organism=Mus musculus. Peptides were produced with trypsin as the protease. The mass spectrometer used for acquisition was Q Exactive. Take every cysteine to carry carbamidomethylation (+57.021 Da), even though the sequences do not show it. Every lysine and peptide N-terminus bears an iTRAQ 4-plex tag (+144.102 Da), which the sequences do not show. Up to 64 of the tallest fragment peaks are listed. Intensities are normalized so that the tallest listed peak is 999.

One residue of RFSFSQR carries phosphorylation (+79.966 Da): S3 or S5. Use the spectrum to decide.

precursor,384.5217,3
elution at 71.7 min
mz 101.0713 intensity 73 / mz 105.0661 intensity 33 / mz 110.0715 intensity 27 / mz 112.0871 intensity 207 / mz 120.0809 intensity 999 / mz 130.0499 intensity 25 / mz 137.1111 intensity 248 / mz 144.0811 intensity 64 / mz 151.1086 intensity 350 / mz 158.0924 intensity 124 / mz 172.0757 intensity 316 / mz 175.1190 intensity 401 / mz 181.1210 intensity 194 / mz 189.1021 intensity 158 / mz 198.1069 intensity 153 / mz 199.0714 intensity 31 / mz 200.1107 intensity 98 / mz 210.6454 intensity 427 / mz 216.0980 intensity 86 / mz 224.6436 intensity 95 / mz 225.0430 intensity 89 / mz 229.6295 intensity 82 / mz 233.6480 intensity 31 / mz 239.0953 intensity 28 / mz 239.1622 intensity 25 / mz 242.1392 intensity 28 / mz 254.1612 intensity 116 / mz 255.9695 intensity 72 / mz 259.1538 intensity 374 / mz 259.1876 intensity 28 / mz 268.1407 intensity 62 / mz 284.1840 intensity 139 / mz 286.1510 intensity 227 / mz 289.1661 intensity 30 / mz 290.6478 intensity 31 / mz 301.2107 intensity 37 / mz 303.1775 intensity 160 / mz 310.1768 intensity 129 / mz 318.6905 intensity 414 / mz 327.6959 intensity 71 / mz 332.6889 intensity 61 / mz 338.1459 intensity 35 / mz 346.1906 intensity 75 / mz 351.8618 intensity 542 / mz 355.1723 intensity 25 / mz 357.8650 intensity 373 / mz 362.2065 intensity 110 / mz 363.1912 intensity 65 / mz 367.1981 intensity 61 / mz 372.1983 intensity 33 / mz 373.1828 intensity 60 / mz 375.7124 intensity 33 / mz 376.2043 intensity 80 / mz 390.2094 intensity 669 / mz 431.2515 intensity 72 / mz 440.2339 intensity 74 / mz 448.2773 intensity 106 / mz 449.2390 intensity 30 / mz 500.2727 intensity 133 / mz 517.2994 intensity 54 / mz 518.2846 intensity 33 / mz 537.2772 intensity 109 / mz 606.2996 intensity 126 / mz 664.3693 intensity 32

The fragment evidence, y3 at 390.2094 and y4 at 537.2772, agrees with S3 but not with S5. The answer is S3, corresponding to RFS(+79.97)FSQR.

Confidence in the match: very strong
Annotated peaks: 101.0713 is Imm-Q | 112.0871 is Imm-R-NH3 | 120.0809 is Imm-F | 151.1086 is b1++ | 158.0924 is y1-NH3 | 175.1190 is y1 | 216.0980 is SQ internal | 224.6436 is b2++ | 259.1538 is b3-H3PO4++ | 286.1510 is y2-NH3 | 301.2107 is b1 | 303.1775 is y2 | 332.6889 is b4-H3PO4++ | 351.8618 is prec-H3PO4+++ | 372.1983 is y3-H2O | 373.1828 is y3-NH3 | 376.2043 is b5-H3PO4++ | 390.2094 is y3 | 431.2515 is b2-NH3 | 440.2339 is b6-H3PO4++ | 448.2773 is b2 | 517.2994 is b3-H3PO4 | 537.2772 is y4 | 606.2996 is y5-H3PO4 | 664.3693 is b4-H3PO4